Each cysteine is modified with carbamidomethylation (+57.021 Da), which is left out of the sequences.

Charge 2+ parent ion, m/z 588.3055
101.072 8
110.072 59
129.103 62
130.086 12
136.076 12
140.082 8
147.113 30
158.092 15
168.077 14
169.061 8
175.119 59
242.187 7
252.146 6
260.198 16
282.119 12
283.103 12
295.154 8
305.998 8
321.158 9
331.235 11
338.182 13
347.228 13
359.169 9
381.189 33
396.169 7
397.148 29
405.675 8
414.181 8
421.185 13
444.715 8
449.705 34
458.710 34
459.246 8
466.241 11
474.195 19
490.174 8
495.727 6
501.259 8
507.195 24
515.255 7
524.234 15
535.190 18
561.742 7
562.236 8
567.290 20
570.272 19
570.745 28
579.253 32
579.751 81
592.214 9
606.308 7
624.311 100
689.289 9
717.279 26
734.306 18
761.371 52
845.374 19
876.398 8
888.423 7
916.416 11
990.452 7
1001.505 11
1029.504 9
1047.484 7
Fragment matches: y1-H2O 129.103 | b8++ 458.710 | b8-H2O++ 449.705 | y1 147.113 | b6 717.279 | b4 474.195 | b7 845.374 | y2 260.198 | y1-NH3 130.086 | y3 331.235 | b8 916.416 | a9 1001.505 | b3 359.169 | a6 689.289 | b9 1029.504 | a8 888.423 | y2-H2O 242.187 | b9++ 515.255
Rank 1: RSDDNEKALK (99%)
Modifications: none
Theoretical neutral mass: 1174.5942 Da
Share of listed intensity explained: 28%
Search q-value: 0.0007
Organism: Homo sapiens
Measured neutral mass: 1174.596 Da
Stretches of unproven order: R1-D3, N5-E6
Apparently also in the isolation window: QGNDHGTQYR (2+), giving y1 175.119 | y2 338.182 | y3 466.241 | y4 567.290 | y5 624.311 | y6 761.371 | y7 876.398

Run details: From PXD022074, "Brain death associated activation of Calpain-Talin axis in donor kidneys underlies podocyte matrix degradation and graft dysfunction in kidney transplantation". This sample is of Homo sapiens origin. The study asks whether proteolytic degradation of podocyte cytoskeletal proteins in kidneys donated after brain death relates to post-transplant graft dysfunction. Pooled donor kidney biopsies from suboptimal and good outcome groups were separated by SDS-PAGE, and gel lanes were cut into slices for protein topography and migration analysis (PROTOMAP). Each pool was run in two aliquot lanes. Sample details: run type: fraction series; material: kidney cortex biopsy, pooled; fraction: gel slice 19. The proteins had been digested by trypsin. Instrument for these spectra: Q Exactive HF.